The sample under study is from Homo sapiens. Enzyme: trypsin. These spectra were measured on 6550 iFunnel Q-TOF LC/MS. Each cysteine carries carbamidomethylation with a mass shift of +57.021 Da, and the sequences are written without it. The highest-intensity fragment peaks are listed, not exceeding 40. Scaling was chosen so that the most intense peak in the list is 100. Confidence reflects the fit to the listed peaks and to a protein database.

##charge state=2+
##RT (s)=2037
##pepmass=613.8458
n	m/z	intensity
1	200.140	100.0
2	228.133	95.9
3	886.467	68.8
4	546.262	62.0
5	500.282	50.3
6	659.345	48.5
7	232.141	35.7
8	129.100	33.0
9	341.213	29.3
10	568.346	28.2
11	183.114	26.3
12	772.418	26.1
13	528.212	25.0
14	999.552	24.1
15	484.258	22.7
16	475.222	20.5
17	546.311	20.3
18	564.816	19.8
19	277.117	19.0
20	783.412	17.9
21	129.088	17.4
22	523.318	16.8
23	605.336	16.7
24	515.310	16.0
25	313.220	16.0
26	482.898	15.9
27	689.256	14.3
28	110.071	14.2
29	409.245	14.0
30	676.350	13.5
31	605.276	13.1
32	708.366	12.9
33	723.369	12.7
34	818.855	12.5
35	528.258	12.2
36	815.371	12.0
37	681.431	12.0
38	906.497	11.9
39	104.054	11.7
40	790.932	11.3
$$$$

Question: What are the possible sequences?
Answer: NLINLLAENGR 99%

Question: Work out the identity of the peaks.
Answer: 200.140: a2+ | 228.133: b2+ | 232.141: y2+ | 313.220: a3+ | 341.213: b3+ | 475.222: y4+ | 500.282: y9++ | 528.258: y5-H2O+ | 546.262: y5+ | 568.346: b5+ | 605.336: prec-NH3++ | 659.345: y6+ | 681.431: b6+ | 772.418: y7+ | 886.467: y8+ | 999.552: y9+

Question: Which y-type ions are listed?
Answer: y2, y4, y5, y6, y7, y8 and y9.